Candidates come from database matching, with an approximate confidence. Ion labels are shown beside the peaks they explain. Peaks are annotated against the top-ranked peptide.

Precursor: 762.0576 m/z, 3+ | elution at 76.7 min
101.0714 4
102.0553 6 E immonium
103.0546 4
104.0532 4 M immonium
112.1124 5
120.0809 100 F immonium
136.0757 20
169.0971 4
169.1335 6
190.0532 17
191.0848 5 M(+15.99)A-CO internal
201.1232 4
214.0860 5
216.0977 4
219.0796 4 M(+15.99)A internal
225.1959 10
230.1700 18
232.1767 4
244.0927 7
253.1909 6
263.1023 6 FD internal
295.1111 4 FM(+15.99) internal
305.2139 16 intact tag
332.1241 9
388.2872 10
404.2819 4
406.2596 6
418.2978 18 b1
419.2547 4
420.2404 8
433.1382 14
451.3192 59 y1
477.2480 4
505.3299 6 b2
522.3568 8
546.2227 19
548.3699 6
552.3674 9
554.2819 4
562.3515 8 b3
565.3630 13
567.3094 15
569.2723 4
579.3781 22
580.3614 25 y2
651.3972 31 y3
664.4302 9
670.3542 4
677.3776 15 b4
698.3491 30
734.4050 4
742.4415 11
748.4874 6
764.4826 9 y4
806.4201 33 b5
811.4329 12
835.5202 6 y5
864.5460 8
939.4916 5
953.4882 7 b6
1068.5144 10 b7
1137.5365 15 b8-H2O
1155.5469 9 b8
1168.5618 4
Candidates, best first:
1) (+304.21)-LSGDEFDSFM(+15.99)ALAEK(+304.21)	confident, 99%
PTMs: a TMTpro tag on the N-terminus, oxidation on M10 and a TMTpro tag on K15; Elemental formula: C89[13C]14H160N18[15N]4O33S; Precursor mass error: -3.5 ppm; Share of listed intensity explained: 52%; Bond coverage: 13 of 14; Precursor neutral mass: 2283.151 Da; Order not fixed by the main ion series: F9-M10

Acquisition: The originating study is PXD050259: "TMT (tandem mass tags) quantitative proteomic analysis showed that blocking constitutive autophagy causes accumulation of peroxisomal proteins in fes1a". The sample originates from Arabidopsis thaliana. Experimental condition: material: seedlings; medium: MS solid medium. Enzyme used for proteolysis: trypsin. Fragmentation was carried out by HCD, with Q Exactive HF as the instrument.